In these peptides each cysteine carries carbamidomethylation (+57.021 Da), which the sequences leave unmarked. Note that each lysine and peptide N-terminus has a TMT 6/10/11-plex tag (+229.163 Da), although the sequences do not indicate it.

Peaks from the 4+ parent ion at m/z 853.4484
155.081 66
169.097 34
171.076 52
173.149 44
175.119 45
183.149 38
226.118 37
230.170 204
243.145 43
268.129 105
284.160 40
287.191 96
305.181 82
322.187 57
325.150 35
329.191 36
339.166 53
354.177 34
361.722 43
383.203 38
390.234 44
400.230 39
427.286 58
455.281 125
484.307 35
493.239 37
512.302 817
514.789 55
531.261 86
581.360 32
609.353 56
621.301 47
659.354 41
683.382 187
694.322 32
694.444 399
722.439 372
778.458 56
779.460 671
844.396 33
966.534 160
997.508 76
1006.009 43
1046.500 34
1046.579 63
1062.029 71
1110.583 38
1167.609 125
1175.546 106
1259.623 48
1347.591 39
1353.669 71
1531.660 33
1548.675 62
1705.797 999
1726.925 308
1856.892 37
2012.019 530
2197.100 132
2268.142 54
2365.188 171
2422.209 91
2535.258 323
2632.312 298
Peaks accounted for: 175.119: y1, 329.191: y3, 400.230: y4, 683.382: y7, 966.534: y10, 1110.583: y12, 1167.609: y13, 1353.669: y15, 2365.188: y23, 2422.209: y24, 2535.258: y25, 2632.312: y26, 287.191: b1, 455.281: b3, 512.302: b4, 609.353: b5, 722.439: b6, 779.460: b7, 1046.579: b10, 383.203: y4-NH3, 1259.623: y25-NH3²⁺, 427.286: a3, 484.307: a4, 581.360: a5, 694.444: a6, 155.081: int. GP, 169.097: int. PA, 171.076: int. P[+15.9949]G, 226.118: int. PAG, 268.129: int. GPP[+15.9949], 284.160: int. P[+15.9949]GL, 325.150: int. GPP[+15.9949]G, 659.354: int. DKGE, 230.170: intact tag
Peptide matches:
1. GPAGPIGPP[+15.9949]GP[+15.9949]AGQP[+15.9949]GDKGEGGSP[+15.9949]GLP[+15.9949]GIAGPR - 70%
Precursor neutral mass: 3409.764 Da

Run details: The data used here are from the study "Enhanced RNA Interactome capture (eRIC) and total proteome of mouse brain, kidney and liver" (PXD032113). organism=Mus musculus. Recorded for this sample: strain: C57BL/6J; genotype: wild type. The digesting enzyme was trypsin. Instrument of acquisition: Orbitrap Fusion Lumos.